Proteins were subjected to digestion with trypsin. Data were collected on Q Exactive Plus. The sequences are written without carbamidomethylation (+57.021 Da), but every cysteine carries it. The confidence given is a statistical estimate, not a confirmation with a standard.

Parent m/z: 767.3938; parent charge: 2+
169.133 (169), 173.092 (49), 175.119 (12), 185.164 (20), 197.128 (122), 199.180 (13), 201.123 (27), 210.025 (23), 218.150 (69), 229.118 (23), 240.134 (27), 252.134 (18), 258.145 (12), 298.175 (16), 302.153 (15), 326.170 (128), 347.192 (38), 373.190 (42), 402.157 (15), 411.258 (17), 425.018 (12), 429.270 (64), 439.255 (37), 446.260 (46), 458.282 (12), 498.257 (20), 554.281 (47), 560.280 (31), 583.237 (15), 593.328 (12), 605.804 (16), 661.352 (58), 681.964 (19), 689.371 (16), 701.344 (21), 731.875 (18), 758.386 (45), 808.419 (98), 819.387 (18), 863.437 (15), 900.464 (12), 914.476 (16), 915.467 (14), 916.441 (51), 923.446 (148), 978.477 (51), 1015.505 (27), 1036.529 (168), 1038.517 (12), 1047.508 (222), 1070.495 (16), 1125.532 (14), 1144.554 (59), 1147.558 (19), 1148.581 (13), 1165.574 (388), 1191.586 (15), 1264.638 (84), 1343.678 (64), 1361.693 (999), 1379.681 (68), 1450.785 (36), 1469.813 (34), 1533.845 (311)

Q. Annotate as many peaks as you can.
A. y2 218.150; y3 347.192; y4 446.260; y6 661.352; y7 808.419; y8 923.446; y9 1036.529; y10 1165.574; y11 1264.638; y12 1361.693; y13++ 731.875; b2 173.092; b5 498.257; y2-NH3 201.123; y10-H2O 1147.558; y12-H2O 1343.678; b3-H2O 252.134; b6-H2O 593.328; precursor-H2O++ 758.386; int PV-CO 169.133; int PV 197.128; int VE 229.118; int EK-H2O 240.134; int EK 258.145; int TPV 298.175; int PVE 326.170; int PVEL 439.255; int PVELD 554.281

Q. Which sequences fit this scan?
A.
- ATPVELDFSQVEKA | 99%

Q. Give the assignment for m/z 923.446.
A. The m/z 923.446 peak is y8, meaning the last 8 residues (DFSQVEKA), charge 1+.

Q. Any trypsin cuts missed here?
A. Yes, 1; the enzyme did not cut after K13.

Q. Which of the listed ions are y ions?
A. y2, y3, y4, y6, y7, y8, y9, y10, y11, y12 and y13.

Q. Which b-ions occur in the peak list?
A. b2 and b5.